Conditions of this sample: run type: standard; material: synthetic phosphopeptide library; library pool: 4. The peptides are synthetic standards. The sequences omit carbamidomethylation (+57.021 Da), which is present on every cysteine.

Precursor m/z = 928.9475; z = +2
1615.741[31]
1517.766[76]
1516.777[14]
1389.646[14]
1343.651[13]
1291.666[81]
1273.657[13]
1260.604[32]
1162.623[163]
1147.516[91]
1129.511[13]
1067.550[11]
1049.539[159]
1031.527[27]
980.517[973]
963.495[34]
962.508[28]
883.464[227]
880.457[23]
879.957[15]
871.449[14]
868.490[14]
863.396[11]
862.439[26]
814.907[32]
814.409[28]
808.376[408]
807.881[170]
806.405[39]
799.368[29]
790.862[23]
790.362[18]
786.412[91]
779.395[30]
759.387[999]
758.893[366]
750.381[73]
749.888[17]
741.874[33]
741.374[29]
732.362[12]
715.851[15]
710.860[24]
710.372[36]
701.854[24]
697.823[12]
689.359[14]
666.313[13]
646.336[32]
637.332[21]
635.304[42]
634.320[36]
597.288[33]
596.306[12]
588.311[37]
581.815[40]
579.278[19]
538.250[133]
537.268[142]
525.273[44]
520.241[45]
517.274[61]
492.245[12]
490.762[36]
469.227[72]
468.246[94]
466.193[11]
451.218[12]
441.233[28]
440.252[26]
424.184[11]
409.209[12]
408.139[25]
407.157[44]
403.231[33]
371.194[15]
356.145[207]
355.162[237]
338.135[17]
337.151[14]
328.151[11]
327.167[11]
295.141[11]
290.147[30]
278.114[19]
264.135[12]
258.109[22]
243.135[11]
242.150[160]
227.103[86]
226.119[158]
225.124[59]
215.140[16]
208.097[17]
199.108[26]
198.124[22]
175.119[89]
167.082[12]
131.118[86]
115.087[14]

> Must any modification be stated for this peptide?
Yes, the following: deamidation on Q4 and phosphorylation on S7.

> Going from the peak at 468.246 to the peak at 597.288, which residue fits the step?
The spacing comes out at 129.042. That corresponds to glutamate (E), residue mass 129.043.

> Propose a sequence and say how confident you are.
LQPQ[+0.9840]EIS[+79.9663]PPPTANLDR
Estimated confidence: 99%
Close rivals: -

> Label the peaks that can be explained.
175.119 y1+ +R, 290.147 y2+ +D, 403.231 y3+ +L, 517.274 y4+ +N, 588.311 y5+ +A, 689.359 y6+ +T, 786.412 y7+ +P, 883.464 y8+ +P, 980.517 y9+ +P, 490.762 y9++, 1147.516 y10+ +S[+79.9663], 1260.604 y11+ +I, 1389.646 y12+ +E, 1615.741 y14+ +PQ[+0.9840], 808.376 y14++, 242.150 b2+ +LQ, 468.246 b4+ +PQ[+0.9840], 597.288 b5+ +E, 710.372 b6+ +I, 962.508 y9-H2O+, 963.495 y9-NH3+, 1049.539 y10-H3PO4+, 1129.511 y10-H2O+, 525.273 y10-H3PO4++, 1162.623 y11-H3PO4+, 581.815 y11-H3PO4++, 1291.666 y12-H3PO4+, 646.336 y12-H3PO4++, 710.860 y13-H3PO4++, 1517.766 y14-H3PO4+, 759.387 y14-H3PO4++, 799.368 y14-H2O++, 863.396 y15-H2O++, 225.124 b2-NH3+, 451.218 b4-NH3+, 579.278 b5-H2O+, 779.395 b7-H3PO4+, 440.252 a4+, 879.957 precursor-H3PO4++, 198.124 QP-CO internal, 199.108 PT internal, 215.140 EI-CO internal, 226.119 QP internal, 227.103 PQ[+0.9840] internal, 243.135 EI internal, 338.135 PQ[+0.9840]E-H2O internal, 355.162 QPQ[+0.9840] internal, 356.145 PQ[+0.9840]E internal, 469.227 PQ[+0.9840]EI internal, 880.457 precursor-H3PO4++ isotope

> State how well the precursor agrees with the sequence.
By calculation the m/z is 928.9431, which means an error of +4.7 ppm.

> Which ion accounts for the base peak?
At m/z 759.387 the ion is y14-H3PO4++, which denotes the last 14 residues (PQEISPPPTANLDR), charge 2+ after loss of phosphoric acid.

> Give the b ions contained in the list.
b2, b4, b5 and b6.